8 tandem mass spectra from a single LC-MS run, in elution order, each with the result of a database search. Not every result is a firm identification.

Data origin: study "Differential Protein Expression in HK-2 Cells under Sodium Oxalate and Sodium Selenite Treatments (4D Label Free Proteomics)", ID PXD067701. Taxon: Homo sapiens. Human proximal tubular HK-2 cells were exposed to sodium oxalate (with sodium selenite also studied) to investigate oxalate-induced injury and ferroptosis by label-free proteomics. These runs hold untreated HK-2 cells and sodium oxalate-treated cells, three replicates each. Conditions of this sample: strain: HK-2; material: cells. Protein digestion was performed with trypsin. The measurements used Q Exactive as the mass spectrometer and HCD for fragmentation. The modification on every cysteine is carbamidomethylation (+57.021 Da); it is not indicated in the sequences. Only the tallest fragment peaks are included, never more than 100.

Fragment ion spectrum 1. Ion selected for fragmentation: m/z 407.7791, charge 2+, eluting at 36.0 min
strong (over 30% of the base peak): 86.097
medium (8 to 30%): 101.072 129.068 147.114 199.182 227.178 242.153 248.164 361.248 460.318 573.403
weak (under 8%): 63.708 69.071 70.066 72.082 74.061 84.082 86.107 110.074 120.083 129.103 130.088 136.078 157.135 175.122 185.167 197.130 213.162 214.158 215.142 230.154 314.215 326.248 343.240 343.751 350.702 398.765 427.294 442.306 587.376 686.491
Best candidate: GAIIVLTK, probability 99%
Calculated mass: 813.5324 Da; Precursor mass error: +13.8 ppm; Protein match: Pyruvate kinase PKM (PKM, P14618); Specificity: one end was not made by the enzyme
Peak labels:
72.082,immonium V
74.061,immonium T
84.082,immonium K-NH3
86.097,immonium L/I
101.072,a2
129.068,b2
129.103,y1-H2O
130.088,y1-NH3
147.114,y1
185.167,int IV-CO
197.130,int LT-H2O
199.182,int II-CO
213.162,int IV
214.158,a3
215.142,int LT
227.178,int II
230.154,y2-H2O
242.153,b3
248.164,y2
326.248,int IIV
343.240,y3-H2O
343.751,y6(2+)
361.248,y3
427.294,int IVLT
442.306,y4-H2O
460.318,y4
573.403,y5
686.491,y6

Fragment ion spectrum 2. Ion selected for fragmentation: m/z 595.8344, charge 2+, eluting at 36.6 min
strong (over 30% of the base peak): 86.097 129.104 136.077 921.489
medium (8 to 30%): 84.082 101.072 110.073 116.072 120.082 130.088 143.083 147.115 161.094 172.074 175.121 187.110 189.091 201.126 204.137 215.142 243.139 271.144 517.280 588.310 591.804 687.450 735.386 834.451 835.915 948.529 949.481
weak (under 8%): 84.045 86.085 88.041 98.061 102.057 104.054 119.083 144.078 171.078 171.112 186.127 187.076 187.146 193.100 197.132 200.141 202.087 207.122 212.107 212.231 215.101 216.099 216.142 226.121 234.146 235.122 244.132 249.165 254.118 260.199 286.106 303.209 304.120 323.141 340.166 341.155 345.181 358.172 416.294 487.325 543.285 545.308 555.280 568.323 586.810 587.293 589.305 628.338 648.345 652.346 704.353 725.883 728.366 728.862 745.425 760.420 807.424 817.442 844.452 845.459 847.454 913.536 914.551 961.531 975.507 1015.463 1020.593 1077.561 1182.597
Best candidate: LETCSIALVGK, probability 98%
Calculated mass: 1189.6377 Da; Precursor mass error: +13.9 ppm; Protein match: CTP synthase 1 (CTPS1, P17812); Specificity: one end was not made by the enzyme
Peak labels:
84.045,immonium E-H2O
84.082,immonium K-NH3
86.097,immonium L/I
102.057,immonium E
129.104,y1-H2O
130.088,y1-NH3
147.115,y1
186.127,y2-H2O
187.110,y2-NH3
204.137,y2
215.142,a2
243.139,b2
303.209,y3
416.294,y4
487.325,y5
687.450,y7
948.529,y9
1077.561,y10

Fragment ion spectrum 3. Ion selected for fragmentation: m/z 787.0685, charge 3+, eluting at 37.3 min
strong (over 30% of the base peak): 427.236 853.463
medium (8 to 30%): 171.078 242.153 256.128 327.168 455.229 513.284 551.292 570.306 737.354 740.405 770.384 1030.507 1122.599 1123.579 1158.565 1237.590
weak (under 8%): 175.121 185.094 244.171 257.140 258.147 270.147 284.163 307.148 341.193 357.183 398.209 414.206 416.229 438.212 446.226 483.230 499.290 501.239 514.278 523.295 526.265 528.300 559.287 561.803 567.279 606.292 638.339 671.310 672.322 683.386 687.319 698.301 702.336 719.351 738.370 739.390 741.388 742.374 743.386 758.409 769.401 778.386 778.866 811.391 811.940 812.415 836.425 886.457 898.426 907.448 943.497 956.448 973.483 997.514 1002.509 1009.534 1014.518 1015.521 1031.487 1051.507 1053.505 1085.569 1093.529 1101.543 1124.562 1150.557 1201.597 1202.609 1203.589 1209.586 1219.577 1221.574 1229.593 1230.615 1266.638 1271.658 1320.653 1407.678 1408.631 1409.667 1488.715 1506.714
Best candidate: GEP[+15.9949]GPP[+15.9949]GLP[+15.9949]GSVGSP[+15.9949]GVP[+15.9949]GIGPP[+15.9949]GAR, probability 65% or something else, probability 35%
Peak labels:
171.078,int P[+15.9949]G
175.121,y1
257.140,y5(2+)
270.147,int P[+15.9949]GV
284.163,int P[+15.9949]GL
327.168,int GVP[+15.9949]G
416.229,y4
427.236,y9(2+)
513.284,y5
561.803,y12(2+)
570.306,y6
683.386,y7
719.351,b8-H2O
737.354,b8
740.405,y8
836.425,y9-NH3
853.463,y9
1009.534,y11
1030.507,y23(2+)
1093.529,b12
1122.599,y12
1150.557,b13
1209.586,a14
1219.577,b14-H2O
1237.590,b14
1266.638,y14
1407.678,b16
1488.715,b17-H2O
1506.714,b17

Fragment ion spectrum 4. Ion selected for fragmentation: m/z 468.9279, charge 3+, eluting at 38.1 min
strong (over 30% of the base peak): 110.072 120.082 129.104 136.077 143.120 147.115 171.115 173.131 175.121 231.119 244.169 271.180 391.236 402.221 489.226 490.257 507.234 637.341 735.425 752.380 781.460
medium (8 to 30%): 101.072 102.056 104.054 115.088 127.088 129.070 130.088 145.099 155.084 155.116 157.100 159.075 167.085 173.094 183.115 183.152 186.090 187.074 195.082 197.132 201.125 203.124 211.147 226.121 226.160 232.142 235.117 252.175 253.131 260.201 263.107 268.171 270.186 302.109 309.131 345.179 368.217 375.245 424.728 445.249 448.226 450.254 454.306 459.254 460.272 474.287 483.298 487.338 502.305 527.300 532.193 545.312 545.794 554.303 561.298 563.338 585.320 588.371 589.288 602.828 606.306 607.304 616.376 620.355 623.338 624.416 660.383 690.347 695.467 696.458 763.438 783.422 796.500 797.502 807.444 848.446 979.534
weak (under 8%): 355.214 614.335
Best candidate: LSPQDTFEALKR, probability 98%
Calculated mass: 1403.7409 Da; Precursor mass error: +14.9 ppm; Protein match: RNA-binding protein 12 (RBM12, Q9NTZ6); Specificity: one end was not made by the enzyme
Peak labels:
101.072,immonium Q
102.056,immonium E
120.082,immonium F
173.131,a2
175.121,y1
183.115,b2-H2O
201.125,b2
244.169,y4(2+)
270.186,a3
402.221,y10(3+)
487.338,y4
490.257,y8(2+)
545.794,y9-NH3(2+)
554.303,y9(2+)
602.828,y10(2+)
607.304,b11-NH3(2+)
616.376,y5
637.341,y11-H2O(2+)
763.438,y6
979.534,y8

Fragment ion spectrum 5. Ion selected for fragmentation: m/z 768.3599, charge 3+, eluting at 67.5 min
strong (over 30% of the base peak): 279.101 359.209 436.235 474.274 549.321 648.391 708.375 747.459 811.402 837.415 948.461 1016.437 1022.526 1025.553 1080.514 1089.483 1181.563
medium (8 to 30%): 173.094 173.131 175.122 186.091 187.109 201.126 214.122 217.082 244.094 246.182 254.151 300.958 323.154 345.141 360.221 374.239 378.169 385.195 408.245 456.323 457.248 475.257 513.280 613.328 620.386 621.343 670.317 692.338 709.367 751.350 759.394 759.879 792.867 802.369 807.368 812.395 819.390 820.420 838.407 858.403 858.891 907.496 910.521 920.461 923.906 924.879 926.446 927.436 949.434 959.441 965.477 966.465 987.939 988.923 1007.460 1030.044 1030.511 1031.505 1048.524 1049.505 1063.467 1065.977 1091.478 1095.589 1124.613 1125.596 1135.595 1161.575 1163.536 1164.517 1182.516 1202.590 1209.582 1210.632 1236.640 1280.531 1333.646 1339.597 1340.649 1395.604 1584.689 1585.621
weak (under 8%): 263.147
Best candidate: ATVGGAMMGSTHIYDMSTVMSR, probability 85% or something else, probability 15%
Calculated mass: 2302.0214 Da; Precursor mass error: +15.8 ppm; Protein match: Splicing factor 3B subunit 2 (SF3B2, Q13435); Specificity: one end was not made by the enzyme
Peak labels:
173.094,b2
175.122,y1
254.151,b3-H2O
457.248,b6
670.317,y11(2+)
792.867,y14(2+)
811.402,y7
858.403,y15(2+)
923.906,y16(2+)
959.441,y17(2+)
987.939,y18(2+)
1007.460,y19-H2O(2+)
1016.437,y19(2+)
1065.977,y20(2+)
1089.483,y9
1339.597,y11
1584.689,y14

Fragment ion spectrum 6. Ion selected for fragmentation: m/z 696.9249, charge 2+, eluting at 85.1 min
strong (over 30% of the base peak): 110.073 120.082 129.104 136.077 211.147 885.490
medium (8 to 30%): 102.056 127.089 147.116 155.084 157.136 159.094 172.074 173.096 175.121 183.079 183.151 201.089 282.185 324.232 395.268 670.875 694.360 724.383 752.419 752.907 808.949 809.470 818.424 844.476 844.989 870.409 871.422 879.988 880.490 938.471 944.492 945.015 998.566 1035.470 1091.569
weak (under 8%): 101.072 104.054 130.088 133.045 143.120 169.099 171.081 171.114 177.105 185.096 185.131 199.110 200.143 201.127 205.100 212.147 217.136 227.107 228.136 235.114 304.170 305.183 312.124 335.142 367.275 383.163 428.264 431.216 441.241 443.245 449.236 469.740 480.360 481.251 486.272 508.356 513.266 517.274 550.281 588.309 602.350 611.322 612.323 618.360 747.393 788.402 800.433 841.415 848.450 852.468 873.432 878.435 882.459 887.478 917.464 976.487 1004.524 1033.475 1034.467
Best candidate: LAPLLPSLAPSSAR, probability 99%
Calculated mass: 1391.8136 Da; Precursor mass error: +15.5 ppm; Protein match: Heterogeneous nuclear ribonucleoprotein D-like (HNRNPDL, O14979); Specificity: one end was not made by the enzyme
Peak labels:
157.136,a2
175.121,y1
185.131,b2
282.185,b3
367.275,a4
395.268,b4
443.245,y9(2+)
480.360,a5
508.356,b5
517.274,y5
588.309,y6
885.490,y9
998.566,y10

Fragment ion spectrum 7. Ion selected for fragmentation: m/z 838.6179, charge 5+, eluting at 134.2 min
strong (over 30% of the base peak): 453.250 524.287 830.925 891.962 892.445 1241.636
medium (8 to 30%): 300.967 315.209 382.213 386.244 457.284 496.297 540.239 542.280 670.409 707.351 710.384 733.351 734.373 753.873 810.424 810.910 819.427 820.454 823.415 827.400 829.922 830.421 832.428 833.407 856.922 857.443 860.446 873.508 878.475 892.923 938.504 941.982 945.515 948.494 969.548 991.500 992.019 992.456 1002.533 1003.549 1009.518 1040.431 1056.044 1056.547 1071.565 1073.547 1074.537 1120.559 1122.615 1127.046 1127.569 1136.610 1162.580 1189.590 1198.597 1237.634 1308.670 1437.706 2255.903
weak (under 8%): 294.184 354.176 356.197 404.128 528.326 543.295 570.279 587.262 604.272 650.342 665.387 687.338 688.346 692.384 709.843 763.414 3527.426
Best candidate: LVEFEDVLGACNAVNYAADNQIYIAGHPAFVNYSTSQK, probability 90%
Calculated mass: 4187.9899 Da; Precursor mass error: +15.1 ppm; Protein match: Heterogeneous nuclear ribonucleoprotein L (HNRNPL, P14866); Specificity: one end was not made by the enzyme
Peak labels:
709.843,y13-NH3(2+)
733.351,b6
753.873,y14(2+)
810.424,y15(2+)
827.400,y7
832.428,b7
891.962,y16(2+)
945.515,b8
948.494,y17(2+)
1002.533,b9
1073.547,b10
1127.046,y20(2+)
1127.569,y10-NH3
1162.580,y21(2+)
1189.590,y22-NH3(2+)
1241.636,y11

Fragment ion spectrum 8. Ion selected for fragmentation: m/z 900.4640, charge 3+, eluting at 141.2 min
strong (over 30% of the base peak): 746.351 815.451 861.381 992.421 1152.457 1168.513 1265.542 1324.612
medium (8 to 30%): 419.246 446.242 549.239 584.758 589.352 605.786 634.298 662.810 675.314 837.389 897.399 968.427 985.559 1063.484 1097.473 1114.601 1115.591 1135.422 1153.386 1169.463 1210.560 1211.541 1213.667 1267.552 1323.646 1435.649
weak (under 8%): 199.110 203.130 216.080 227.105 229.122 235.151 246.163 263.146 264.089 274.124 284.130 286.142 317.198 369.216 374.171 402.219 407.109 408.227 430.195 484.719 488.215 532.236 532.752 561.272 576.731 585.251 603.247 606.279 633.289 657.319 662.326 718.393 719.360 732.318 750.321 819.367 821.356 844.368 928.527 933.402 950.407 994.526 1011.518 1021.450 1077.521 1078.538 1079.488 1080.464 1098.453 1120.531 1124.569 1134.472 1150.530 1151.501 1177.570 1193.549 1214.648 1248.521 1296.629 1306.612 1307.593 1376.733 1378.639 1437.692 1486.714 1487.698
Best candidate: YPVFESNPEFLYVEGLPEGIPFR, probability 98%
Calculated mass: 2698.3319 Da; Precursor mass error: +14.2 ppm; Protein match: General transcription factor II-I (GTF2I, P78347); Specificity: one end was not made by the enzyme
Peak labels:
284.130,int PEG
286.142,int VEG
402.219,y3-NH3
408.227,y7(2+)
419.246,y3
589.352,y5
718.393,y6
815.451,y7
819.367,b7-H2O
837.389,b7
928.527,y8
985.559,y9
1063.484,b9
1114.601,y10
1210.560,b10
1213.667,y11
1306.612,b11-NH3
1323.646,b11
1376.733,y12
1486.714,b12